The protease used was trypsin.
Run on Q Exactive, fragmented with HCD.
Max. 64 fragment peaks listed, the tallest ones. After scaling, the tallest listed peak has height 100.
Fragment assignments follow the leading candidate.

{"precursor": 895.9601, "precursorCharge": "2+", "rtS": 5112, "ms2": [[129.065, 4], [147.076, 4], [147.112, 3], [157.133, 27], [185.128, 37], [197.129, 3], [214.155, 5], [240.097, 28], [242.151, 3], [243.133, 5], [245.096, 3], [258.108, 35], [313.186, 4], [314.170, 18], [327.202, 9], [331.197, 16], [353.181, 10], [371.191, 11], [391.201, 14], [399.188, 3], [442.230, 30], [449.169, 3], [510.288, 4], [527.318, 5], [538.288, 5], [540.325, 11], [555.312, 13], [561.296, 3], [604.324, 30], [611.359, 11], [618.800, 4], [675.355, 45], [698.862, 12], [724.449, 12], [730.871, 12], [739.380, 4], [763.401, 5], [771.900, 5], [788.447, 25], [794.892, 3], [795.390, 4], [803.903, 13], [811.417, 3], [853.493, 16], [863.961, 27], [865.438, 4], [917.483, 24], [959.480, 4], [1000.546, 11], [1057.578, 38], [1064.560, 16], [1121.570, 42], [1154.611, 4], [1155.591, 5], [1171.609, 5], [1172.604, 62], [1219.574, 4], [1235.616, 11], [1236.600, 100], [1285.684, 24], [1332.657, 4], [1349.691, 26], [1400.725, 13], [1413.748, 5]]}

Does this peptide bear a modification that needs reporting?
Yes, deamidation on N6 and oxidation on M15.

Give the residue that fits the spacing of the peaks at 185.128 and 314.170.
Delta = 129.042; match: glutamate (E) (residue mass 129.043).

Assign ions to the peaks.
1236.600: y11 | 1172.604: y11-CH4SO | 675.355: y6 | 1121.570: y10 | 1057.578: y10-CH4SO | 185.128: b2 | 258.108: int EQ | 604.324: y5 | 442.230: b4 | 240.097: int EQ-H2O | 863.961: parent-CH4SO++ | 157.133: a2 | 1349.691: y12 | 788.447: y7 | 1285.684: y12-CH4SO | 917.483: y8 | 314.170: b3 | 1064.560: y9 | 853.493: y8-CH4SO | 391.201: y3 | 1400.725: b13 | 803.903: y14++ | 555.312: b5 | 724.449: y7-CH4SO | 730.871: y13-NH3++ | 540.325: y5-CH4SO | 371.191: int LEQ | 611.359: y6-CH4SO | 353.181: int LEQ-H2O | 327.202: y3-CH4SO | 527.318: a5 | 538.288: b5-NH3 | 214.155: int QL-CO | 1413.748: y13-CH4SO | 243.133: int LE | 771.900: y14-CH4SO++ | 1219.574: y11-NH3 | 618.800: y11++ | 1332.657: y12-NH3 | 795.390: y14-NH3++ | 739.380: y13++ | 129.065: int AG | 794.892: y14-H2O++ | 561.296: y10++ | 242.151: int QL | 449.169: int N(+0.98)GFE | 147.112: y1 | 245.096: int PM(+15.99)

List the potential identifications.
  ALEQLN(+0.98)GFELAGRPM(+15.99)K: almost certain, 98%